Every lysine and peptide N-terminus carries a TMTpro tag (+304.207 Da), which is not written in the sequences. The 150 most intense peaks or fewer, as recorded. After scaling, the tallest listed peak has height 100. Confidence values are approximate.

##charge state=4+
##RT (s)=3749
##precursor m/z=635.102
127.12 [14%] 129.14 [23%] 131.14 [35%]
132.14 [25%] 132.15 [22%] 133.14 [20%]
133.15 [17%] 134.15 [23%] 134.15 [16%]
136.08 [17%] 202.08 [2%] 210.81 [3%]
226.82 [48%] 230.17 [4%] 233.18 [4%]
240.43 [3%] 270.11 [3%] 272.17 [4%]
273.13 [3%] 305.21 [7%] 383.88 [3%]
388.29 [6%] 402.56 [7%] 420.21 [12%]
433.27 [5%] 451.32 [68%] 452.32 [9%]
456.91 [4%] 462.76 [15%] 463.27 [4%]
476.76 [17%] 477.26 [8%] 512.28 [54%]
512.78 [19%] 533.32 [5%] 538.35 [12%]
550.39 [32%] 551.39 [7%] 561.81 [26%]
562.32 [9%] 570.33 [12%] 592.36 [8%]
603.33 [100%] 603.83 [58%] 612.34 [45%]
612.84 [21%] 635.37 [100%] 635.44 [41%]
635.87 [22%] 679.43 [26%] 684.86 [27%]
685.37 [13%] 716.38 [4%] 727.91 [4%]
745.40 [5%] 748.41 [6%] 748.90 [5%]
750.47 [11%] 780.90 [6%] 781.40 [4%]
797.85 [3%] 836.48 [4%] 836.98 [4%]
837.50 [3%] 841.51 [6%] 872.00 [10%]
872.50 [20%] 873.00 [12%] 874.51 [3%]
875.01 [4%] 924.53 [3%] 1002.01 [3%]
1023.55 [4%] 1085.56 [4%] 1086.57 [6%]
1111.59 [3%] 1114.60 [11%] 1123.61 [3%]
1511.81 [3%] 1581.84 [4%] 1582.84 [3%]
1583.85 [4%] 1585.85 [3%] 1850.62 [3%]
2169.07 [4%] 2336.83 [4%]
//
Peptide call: QHPDGIAVTYINSSAEVK, confident, 99%
Formula: C100[13C]14H183N25[15N]4O35 | Calculated monoisotopic mass: 2536.3782 Da | Share of listed intensity explained: 66% | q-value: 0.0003 | From protein: Quinolinate synthase (nadA, Q6MH28) | Protein positions: 102-119 | Taxon: Bdellovibrio bacteriovorus
Fragment annotation: reporter ion at 127.12 | reporter ion at 129.14 | reporter ion at 131.14 | reporter ion at 132.14 | reporter ion at 132.15 | reporter ion at 133.14 | reporter ion at 133.15 | reporter ion at 134.15 | reporter ion at 134.15 | Imm-Y at 136.08 | internal-NS at 202.08 | internal-PDG at 270.11 | intact tag at 305.21 | b5++ at 420.21 | b1 at 433.27 | y1 at 451.32 | y1 M+1 at 452.32 | y6++ at 462.76 | y6++ M+1 at 463.27 | b6++ at 476.76 | b6++ M+1 at 477.26 | b7++ at 512.28 | b7++ M+1 at 512.78 | y2 at 550.39 | y2 M+1 at 551.39 | b8++ at 561.81 | b8++ M+1 at 562.32 | b2 at 570.33 | b9-H2O++ at 603.33 | b9-H2O++ M+1 at 603.83 | b9++ at 612.34 | b9++ M+1 at 612.84 | y3 at 679.43 | b10-H2O++ at 684.86 | b10-H2O++ M+1 at 685.37 | y4 at 750.47 | y5 at 837.50 | y6 at 924.53 | b7 at 1023.55

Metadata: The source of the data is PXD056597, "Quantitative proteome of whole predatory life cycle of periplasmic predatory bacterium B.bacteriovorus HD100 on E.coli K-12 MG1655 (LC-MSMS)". organism=Bdellovibrio bacteriovorus HD100. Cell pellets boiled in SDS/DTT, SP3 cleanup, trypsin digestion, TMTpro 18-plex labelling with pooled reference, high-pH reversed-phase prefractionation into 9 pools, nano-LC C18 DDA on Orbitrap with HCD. Conditions of this sample: strain: HD100 and K-12 MG1655; material: cell pellet; genotype: wild type; medium: Ca/HEPES buffer. The peptides result from digestion with trypsin. Acquired on Orbitrap Fusion Lumos.